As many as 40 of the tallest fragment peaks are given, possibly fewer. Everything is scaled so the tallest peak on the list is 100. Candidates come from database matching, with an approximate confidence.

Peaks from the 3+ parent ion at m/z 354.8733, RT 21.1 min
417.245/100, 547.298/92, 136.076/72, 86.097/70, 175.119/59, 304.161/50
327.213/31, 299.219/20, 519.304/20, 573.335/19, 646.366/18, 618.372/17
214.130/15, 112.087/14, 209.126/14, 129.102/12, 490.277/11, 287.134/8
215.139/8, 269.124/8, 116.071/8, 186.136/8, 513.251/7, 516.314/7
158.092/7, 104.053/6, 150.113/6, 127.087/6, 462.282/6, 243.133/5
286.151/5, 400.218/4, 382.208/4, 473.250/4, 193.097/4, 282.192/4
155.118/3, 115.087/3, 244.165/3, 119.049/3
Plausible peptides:
1. [Carbamidomethyl]-RIYGVLER (medium)
2. [Carbamidomethyl]-RLYGVLER (very low)
Mass alone cannot separate the I and L versions.
Observed mass: 1061.598 Da
Interpreted peaks, assuming the first:
y1	175.119
y2	304.161
y3	417.245
y3²⁺	209.126
y4	516.314
y5	573.335
b1	214.130
b2	327.213
b3	490.277
b4	547.298
b5	646.366
y1-NH3	158.092
y2-H2O	286.151
y2-NH3	287.134
y3-NH3	400.218
b3-NH3	473.250
a1	186.136
a2	299.219
a3	462.282
a4	519.304
a5	618.372
LE-CO internal	215.139
LE internal	243.133
imm(L/I)	86.097
imm(R-NH3)	112.087
imm(Y)	136.076

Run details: Conditions of this sample: method: data-dependent acquisition. Proteins were subjected to digestion with trypsin. Fragmentation mode: HCD.